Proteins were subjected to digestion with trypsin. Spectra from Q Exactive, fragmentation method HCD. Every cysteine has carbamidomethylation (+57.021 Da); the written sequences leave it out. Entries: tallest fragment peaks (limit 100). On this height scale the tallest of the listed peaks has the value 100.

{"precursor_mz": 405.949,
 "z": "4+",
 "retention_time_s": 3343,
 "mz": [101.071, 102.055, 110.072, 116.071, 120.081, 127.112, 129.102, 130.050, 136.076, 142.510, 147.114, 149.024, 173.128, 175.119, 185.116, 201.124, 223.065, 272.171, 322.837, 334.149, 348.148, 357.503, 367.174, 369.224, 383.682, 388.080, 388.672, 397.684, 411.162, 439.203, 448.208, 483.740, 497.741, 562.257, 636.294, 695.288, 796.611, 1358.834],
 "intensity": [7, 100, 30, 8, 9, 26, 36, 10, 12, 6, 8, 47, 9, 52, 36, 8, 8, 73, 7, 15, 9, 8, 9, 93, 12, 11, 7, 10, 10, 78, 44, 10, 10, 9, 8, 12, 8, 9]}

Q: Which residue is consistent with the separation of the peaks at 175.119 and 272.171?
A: Measured gap 97.052 versus residue mass 97.053: a match to proline (P).

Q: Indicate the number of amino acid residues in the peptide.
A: The peptide has 14 residues.

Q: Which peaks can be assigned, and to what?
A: {"y1+ +R": 175.119, "y2+ +P": 272.171, "y3+ +P": 369.224, "y3++": 185.116, "b4+": 411.162, "b6+ +FH": 695.288, "b6++": 348.148, "b7++ +V": 397.684, "b8++ +T": 448.208, "b9++ +V": 497.741, "b10++ +E": 562.257, "b7-H2O++": 388.672, "b8-H2O++": 439.203, "int. VT-CO": 173.128, "int. VT": 201.124, "imm E": 102.055, "imm H": 110.072, "imm F": 120.081}

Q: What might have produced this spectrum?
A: ASHDFHVTVEEPPR
Chance of being right: 99%

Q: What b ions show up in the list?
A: b4, b6, b7, b8, b9 and b10.